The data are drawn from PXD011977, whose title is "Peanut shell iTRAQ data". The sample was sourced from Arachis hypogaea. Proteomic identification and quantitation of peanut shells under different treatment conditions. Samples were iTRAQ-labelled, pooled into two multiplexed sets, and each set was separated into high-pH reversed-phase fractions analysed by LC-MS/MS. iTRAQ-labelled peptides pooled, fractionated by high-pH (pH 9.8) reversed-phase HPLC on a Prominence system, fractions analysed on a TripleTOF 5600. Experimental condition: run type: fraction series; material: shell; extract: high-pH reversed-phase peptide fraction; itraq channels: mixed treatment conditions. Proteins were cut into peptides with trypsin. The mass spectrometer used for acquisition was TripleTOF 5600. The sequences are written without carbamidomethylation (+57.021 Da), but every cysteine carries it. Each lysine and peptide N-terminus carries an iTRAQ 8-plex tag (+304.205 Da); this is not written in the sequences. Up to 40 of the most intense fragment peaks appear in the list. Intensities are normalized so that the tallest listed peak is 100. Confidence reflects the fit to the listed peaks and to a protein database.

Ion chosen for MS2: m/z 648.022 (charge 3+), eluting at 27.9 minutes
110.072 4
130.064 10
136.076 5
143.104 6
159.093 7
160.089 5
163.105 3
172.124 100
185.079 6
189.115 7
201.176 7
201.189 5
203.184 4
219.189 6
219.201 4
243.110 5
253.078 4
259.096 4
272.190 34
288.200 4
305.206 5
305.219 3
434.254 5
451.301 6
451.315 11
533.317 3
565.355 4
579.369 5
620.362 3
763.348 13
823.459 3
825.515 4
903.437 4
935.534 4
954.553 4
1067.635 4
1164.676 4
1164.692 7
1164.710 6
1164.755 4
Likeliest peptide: DSLTTLAVDAAQK picked at isotope +1 [60%]; something else [40%]
Neutral mass: 1941.044 Da (M+1 peak)
Fragment matches:
| m/z | ion |
|---|---|
| 451.315 | y1 |
| 579.369 | y2 |
| 620.362 | b3 |
| 935.534 | b6 |